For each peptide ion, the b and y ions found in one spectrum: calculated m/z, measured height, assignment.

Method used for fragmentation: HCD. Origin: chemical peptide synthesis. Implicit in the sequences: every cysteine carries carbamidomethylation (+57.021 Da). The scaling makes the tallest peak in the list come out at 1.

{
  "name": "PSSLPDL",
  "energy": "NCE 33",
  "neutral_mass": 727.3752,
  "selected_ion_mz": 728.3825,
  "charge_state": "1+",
  "mass_to_charge": [185.0921,247.1288,272.1241,344.1816,385.2082,457.2657,482.2609,597.2878],
  "relInt": [0.270,0.080,0.430,1.000,0.170,0.090,0.010,0.020],
  "ann": ["b2","y2","b3","y3","b4","y4","b5","b6"]
}

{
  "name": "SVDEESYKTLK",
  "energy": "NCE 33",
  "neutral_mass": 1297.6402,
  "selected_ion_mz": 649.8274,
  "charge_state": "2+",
  "mass_to_charge": [147.1128,187.1077,260.1969,302.1347,361.2445,431.1772,489.3395,499.2637,556.7772,606.3113,652.4028,739.4349,868.4775,997.5201,1039.4579,1112.5470],
  "relInt": [0.381,0.857,0.143,0.524,0.428,0.095,0.381,0.095,0.381,0.095,0.238,0.571,0.428,0.286,0.048,1.000],
  "ann": ["y1","b2","y2","b3","y3","b4","y4","y8++","y9++","y10++","y5","y6","y7","y8","b9","y9"]
}

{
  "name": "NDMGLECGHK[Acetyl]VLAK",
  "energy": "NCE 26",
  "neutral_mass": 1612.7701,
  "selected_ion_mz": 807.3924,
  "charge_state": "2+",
  "mass_to_charge": [147.1128,218.1499,230.0771,331.2340,361.1176,418.1391,430.3024,531.2231,542.2844,592.7448,598.8264,600.4079,627.3372,660.2657,692.8574,737.4669,750.3709,794.4883,954.5189,1014.3768,1083.5615,1184.4823,1196.6456,1253.6671,1283.5507,1384.7075,1396.6348,1467.6719],
  "relInt": [0.190,0.240,0.330,0.310,0.150,0.260,0.140,0.100,0.050,0.030,0.120,0.160,0.460,0.100,1.000,0.050,0.190,0.200,0.400,0.080,0.520,0.110,0.150,0.450,0.290,0.040,0.200,0.120],
  "ann": ["y1","y2","b2","y3","b3","b4","y4","b5","y9++","b10++","y10++","y5","y11++","b6","y12++","y6","y13++","y7","y8","b9","y9","b10","y10","y11","b11","y12","b12","b13"]
}

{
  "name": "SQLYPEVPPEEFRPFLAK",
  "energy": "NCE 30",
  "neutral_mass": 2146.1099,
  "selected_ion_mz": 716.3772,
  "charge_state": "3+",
  "mass_to_charge": [147.1128,216.0979,218.1499,329.1819,492.2453,575.3552,617.3350,665.8613,715.3956,779.9169,828.4432,878.5247,909.9749,966.5169,1007.5673,1233.6626,1330.7155,1429.7838],
  "relInt": [0.020,0.830,0.020,0.610,0.060,0.020,0.070,1.000,0.130,0.020,0.620,0.030,0.110,0.020,0.030,0.100,0.400,0.020],
  "ann": ["y1","b2","y2","b3","b4","y5","y10++","y11++","y12++","y13++","y14++","y7","y15++","y16++","y8","y10","y11","y12"]
}

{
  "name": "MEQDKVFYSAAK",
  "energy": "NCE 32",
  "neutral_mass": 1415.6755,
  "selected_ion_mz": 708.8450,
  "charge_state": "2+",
  "mass_to_charge": [147.1128,218.1499,261.0904,289.1870,376.2191,389.1489,457.2607,504.1759,514.7742,539.2824,564.7551,578.8035,632.2708,643.3248,686.3508,731.3392,785.4192,878.4077,913.5142,1028.5411,1041.4709,1128.5031,1156.5997,1199.5402,1270.5773,1285.6423],
  "relInt": [0.760,0.730,0.670,0.320,0.530,0.210,0.040,0.270,0.050,0.470,0.060,0.310,0.130,0.370,1.000,0.410,0.840,0.210,0.490,0.580,0.120,0.070,0.360,0.070,0.070,0.120],
  "ann": ["y1","y2","b2","y3","y4","b3","y8++","b4","y9++","y5","b9++","y10++","b5","y11++","y6","b6","y7","b7","y8","y9","b8","b9","y10","b10","b11","y11"]
}

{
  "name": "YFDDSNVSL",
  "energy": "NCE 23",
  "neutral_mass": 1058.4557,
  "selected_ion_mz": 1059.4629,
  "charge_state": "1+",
  "mass_to_charge": [311.1390,426.1660,432.2453,519.2773,541.1929,628.2249,742.2679,749.3312,841.3363,928.3683],
  "relInt": [0.020,0.010,0.020,0.020,0.090,0.090,0.180,0.030,1.000,0.190],
  "ann": ["b2","b3","y4","y5","b4","b5","b6","y7","b7","b8"]
}